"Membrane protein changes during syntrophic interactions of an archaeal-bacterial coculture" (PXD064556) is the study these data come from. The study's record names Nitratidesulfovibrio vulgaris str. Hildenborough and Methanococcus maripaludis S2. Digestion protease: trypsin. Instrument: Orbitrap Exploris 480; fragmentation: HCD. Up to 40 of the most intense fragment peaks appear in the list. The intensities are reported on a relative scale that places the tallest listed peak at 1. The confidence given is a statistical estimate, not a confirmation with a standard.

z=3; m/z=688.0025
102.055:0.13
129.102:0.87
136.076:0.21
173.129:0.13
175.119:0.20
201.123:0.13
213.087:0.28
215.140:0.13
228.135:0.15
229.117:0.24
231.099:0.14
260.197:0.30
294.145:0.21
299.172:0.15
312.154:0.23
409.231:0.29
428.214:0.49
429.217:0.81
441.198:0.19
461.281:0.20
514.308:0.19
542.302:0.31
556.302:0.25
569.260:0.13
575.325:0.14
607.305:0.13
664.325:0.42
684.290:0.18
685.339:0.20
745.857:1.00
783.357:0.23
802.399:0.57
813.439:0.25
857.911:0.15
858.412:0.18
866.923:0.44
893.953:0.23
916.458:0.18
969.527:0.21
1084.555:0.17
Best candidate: ETVEIYNEDGVKEFPHR [99%]
Formula: C91H136N24O31; Calculated monoisotopic mass: 2060.9803 Da; Error: +2.6 ppm; Bonds covered: 13 of 16; Taxon: Methanococcus maripaludis; Neutral mass: 2060.986 Da; Residues the ladder does not order: E1-T2, G10-V11, P15-H16
Assigned peaks:
ion	m/z
y1	175.119
y3	409.231
y4	556.302
y5	685.339
y6	813.439
y8	969.527
y9	1084.555
y10(2+)	607.305
y11(2+)	664.325
y12(2+)	745.857
y13(2+)	802.399
y14(2+)	866.923
y15(2+)	916.458
b2	231.099
y14-18(2+)	857.911
y14-17(2+)	858.412
b2-18	213.087
b3-18	312.154
b4-18	441.198
a1	102.055
int. TV-28	173.129
int. TV	201.123
int. VE	229.117
immonium Y	136.076